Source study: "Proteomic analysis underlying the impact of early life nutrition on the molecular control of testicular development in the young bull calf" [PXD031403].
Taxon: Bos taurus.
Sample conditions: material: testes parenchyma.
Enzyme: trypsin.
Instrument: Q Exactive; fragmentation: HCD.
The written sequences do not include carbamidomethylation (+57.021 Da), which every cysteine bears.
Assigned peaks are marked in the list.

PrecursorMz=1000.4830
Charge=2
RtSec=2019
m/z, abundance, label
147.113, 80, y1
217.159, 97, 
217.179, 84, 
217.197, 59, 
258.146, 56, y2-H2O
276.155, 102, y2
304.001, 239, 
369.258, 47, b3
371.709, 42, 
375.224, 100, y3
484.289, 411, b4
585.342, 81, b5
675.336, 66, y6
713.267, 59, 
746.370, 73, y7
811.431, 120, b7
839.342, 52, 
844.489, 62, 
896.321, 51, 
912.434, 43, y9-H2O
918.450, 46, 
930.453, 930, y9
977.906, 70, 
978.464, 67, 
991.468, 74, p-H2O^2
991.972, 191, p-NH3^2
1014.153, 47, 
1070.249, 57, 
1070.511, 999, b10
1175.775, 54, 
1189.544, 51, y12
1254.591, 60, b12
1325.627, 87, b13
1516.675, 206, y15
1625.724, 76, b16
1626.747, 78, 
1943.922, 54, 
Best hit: RLVDTPEGSDPSAGQDVEK, probability 0.99
PTMs: none
Formula: C82H134N24O34
Mass error: +1.0 ppm
Share of listed intensity explained: 76%
Bonds covered: 10 of 18
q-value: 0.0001
Species: Bos taurus
Precursor neutral mass: 1998.951 Da
Residues the ladder does not order: R1-V3, P6-E7, G8-D10, P11-S12, G14-D16